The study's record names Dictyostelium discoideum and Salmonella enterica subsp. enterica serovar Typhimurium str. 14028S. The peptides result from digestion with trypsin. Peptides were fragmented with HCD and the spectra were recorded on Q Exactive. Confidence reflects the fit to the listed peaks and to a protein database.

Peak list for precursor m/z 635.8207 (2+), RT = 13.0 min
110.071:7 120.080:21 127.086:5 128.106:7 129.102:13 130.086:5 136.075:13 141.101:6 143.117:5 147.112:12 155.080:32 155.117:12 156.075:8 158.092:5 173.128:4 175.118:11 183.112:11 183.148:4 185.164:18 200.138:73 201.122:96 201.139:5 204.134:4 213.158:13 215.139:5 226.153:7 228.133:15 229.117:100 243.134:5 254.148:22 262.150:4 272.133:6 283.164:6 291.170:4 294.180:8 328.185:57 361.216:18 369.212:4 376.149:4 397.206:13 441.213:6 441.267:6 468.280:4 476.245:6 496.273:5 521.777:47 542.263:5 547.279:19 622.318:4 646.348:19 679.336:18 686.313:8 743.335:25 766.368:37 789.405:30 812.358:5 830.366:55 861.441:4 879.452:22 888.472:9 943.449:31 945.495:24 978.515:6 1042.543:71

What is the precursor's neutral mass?
Mass (neutral) 1269.627 Da, computed as (m/z − 1.00728) × 2.

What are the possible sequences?
N(deam)IVLSGGSTM(ox)FK, 0.98

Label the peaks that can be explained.
y1 147.112
y2 294.180
y3 441.213
y4 542.263
y6 686.313
y7 743.335
y8 830.366
y9 943.449
b2 229.117
b3 328.185
b4 441.267
y1-H2O 129.102
y1-NH3 130.086
y6-CH4SO 622.318
y7-CH4SO 679.336
y8-CH4SO 766.368
y8-H2O 812.358
y9-CH4SO 879.452
y10-CH4SO 978.515
a2 201.122
internal IV-CO 185.164
internal IV 213.158
F immonium 120.080

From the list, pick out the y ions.
y1, y2, y3, y4, y6, y7, y8 and y9.

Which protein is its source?
Actin-related protein 3 (arpC, P42528, Dictyostelium discoideum), residues 318 to 329.

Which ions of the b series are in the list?
b2, b3 and b4.